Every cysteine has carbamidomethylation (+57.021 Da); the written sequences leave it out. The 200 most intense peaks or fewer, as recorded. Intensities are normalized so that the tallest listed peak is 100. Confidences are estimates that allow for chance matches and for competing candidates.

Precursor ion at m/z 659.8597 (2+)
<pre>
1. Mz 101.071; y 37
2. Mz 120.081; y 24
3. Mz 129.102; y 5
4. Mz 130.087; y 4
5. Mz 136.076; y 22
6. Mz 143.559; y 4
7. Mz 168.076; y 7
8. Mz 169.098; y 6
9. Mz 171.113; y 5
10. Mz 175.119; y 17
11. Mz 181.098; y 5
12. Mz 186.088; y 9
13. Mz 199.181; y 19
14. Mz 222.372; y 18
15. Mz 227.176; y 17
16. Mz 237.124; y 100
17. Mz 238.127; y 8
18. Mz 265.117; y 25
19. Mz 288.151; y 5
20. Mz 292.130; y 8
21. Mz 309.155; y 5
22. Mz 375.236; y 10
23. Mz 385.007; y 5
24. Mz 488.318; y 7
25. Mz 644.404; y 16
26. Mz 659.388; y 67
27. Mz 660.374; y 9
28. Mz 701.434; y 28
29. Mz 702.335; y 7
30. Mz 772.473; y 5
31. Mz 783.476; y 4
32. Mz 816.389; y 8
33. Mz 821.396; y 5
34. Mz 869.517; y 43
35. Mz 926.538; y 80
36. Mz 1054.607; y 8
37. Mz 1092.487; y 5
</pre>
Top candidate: TYQGPAGGVITVR
Confidence: high, 99%
Explained intensity: 65%
Ions assigned: Imm-Q (101.071), Imm-Y (136.076), PA internal (169.098), y1 (175.119), QG internal (186.088), a2 (237.124), a2 iso1 (238.127), b2 (265.117), YQ internal (292.130), y3 (375.236), y4 (488.318), y6 (644.404), y7 (701.434), y8 (772.473), y9 (869.517), y10 (926.538), y11 (1054.607)

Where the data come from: Organism of origin: Verticillium dahliae JR2. The sample: strain: JR2; material: mycelium; medium: potato dextrose medium; time: 5 days growth; extract: GFP-Trap pull-down eluate. The peptides come from proteins digested with trypsin. Instrument for these spectra: Q Exactive HF. Note that fragments of known charge are reported as if singly charged.